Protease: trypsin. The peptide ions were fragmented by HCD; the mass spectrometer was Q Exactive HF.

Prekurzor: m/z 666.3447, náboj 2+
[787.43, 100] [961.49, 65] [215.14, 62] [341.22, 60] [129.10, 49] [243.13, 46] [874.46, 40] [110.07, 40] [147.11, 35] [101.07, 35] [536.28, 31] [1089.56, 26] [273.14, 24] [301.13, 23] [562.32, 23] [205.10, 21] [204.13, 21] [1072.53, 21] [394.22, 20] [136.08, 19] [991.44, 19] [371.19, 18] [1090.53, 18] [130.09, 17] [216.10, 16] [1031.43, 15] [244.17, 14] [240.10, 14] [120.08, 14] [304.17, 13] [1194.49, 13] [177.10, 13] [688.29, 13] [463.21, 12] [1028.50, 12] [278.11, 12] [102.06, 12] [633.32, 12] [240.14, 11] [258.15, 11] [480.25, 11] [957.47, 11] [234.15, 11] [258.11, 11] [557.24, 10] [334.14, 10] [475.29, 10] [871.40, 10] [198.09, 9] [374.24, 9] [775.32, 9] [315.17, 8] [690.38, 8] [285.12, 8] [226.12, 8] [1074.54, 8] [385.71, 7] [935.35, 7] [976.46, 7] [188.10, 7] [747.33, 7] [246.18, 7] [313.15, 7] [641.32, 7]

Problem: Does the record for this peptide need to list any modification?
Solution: None.

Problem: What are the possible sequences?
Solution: LEQSSPQSTGAVK
Conf.: 0.99
Also possible: n/a

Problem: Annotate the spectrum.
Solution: Q immonium = 101.07, E immonium = 102.06, y1-H2O = 129.10, y1-NH3 = 130.09, y1 = 147.11, internal QS-CO = 188.10, internal QS-H2O = 198.09, a2 = 215.14, internal QS = 216.10, internal PQ = 226.12, internal EQ-H2O = 240.10, b2 = 243.13, y2 = 246.18, internal EQ = 258.11, internal SPQ = 313.15, b3 = 371.19, y4 = 374.24, y8-NH3 2+ = 385.71, y8 2+ = 394.22, y5 = 475.29, y11-H2O 2+ = 536.28, y6 = 562.32, y7 = 690.38, y8 = 787.43, y9 = 874.46, y10 = 961.49, y11-NH3 = 1072.53, y11 = 1089.56

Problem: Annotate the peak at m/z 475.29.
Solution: You are looking at y5 at m/z 475.29, which corresponds to the last 5 residues (TGAVK), charge 1+.